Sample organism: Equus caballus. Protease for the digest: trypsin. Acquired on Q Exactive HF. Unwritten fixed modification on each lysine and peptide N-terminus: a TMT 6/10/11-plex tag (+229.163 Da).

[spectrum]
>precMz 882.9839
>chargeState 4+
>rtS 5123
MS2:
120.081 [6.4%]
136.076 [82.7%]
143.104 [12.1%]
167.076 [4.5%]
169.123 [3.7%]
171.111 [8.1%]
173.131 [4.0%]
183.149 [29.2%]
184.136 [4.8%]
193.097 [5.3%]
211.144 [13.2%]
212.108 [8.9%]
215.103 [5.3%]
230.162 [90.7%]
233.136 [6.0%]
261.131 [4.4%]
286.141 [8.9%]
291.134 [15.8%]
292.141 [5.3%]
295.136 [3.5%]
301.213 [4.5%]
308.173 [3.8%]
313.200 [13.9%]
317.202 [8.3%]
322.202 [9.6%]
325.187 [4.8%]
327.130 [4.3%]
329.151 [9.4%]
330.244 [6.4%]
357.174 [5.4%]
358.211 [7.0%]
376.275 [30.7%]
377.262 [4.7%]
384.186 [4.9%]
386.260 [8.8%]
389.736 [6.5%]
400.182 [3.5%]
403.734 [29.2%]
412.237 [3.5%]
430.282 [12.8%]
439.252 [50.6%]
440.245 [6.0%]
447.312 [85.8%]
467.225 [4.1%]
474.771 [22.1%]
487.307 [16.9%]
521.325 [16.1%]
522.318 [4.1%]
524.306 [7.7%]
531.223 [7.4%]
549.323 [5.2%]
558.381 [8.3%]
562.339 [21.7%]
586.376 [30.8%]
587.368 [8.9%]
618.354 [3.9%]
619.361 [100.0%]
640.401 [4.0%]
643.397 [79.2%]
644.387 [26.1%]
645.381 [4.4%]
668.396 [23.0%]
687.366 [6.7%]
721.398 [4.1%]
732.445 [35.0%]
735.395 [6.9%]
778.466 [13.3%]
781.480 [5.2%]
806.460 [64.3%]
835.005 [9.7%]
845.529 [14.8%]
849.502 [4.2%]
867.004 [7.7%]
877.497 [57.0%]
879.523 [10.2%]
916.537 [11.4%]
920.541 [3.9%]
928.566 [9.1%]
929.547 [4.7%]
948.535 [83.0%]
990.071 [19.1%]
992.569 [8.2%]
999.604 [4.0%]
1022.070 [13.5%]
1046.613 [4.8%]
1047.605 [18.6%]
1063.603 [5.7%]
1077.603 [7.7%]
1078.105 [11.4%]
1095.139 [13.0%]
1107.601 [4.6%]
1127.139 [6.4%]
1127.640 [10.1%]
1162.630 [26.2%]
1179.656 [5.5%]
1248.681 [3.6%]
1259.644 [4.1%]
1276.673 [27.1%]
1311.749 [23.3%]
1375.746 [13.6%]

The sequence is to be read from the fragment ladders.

The precursor sits at m/z 882.9839 with charge 4+, so the neutral mass is 3527.906 Da.

From a start of water plus a proton (19.018), the y ions read from the C-terminal end:
y1 376.275: +357.257 = K(+229.16)
y2 447.312: +71.037 = A
y3 562.339: +115.027 = D
y4 619.361: +57.022 = G
y5 732.445: +113.084 = L/I
y6 845.529: +113.084 = L/I
y7 992.569: +147.040 = M(+15.99)
y8 1063.603: +71.034 = A
y ion 1375.746: +312.143 = an open gap
Gap from the last y ion to MH+: 2153.17 = an open gap

b series, N-terminal end first, starting from the mass of a proton (1.007):
b1 317.202: +316.195 = S with the terminal +229.16
b2 430.282: +113.080 = L/I
b3 487.307: +57.025 = G
b4 586.376: +99.069 = V
b5 643.397: +57.021 = G
b6 806.460: +163.063 = Y
b7 877.497: +71.037 = A
b8 948.535: +71.038 = A
b9 1047.605: +99.070 = V
b10 1162.630: +115.025 = D
b11 1276.673: +114.043 = N

Joining the ladders at b 1276.673 and y 1375.746: 877.50 = an open gap

The steps fix SLGVGYAAVDN[877.50 Da][312.143 Da]AM(+15.99)LLGDAK, where a mass stands for residues that they leave open. L stands for leucine or isoleucine, which have the same mass.

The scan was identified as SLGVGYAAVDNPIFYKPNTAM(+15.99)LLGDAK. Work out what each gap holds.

877.50 = PIFYK(+229.16) (calculated 877.526)
312.143 = PNT (calculated 312.143)
The peptide's calculated mass is 3527.931 Da.

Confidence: high
Peak labels:
120.081	F immonium
136.076	Y immonium
171.111	internal LG
183.149	internal PI-CO
211.144	internal PI
215.103	internal VD
286.141	internal AVD
317.202	b1
325.187	internal NPI
327.130	internal DNP
357.174	internal AAVD
358.211	y5-NH3++
376.275	y1
384.186	internal PNTA
400.182	internal AVDN
430.282	b2
447.312	y2
487.307	b3
521.325	internal YK
531.223	internal PNTAM(+15.99)
558.381	a4
562.339	y3
586.376	b4
619.361	y4
643.397	b5
668.396	internal FYK
732.445	y5
778.466	a6
781.480	internal IFYK
806.460	b6
835.005	y12-CH4SO++
845.529	y6
849.502	a7
867.004	y12++
877.497	b7
920.541	a8
928.566	y7-CH4SO
948.535	b8
990.071	y14-CH4SO++
992.569	y7
999.604	y8-CH4SO
1022.070	y14++
1047.605	b9
1063.603	y8
1077.603	b16++
1078.105	b16++ M+1
1095.139	y16-CH4SO++
1127.139	y16++
1127.640	y16++ M+1
1162.630	b10
1248.681	a11
1259.644	b11-NH3
1276.673	b11
1311.749	y11-CH4SO
1375.746	y11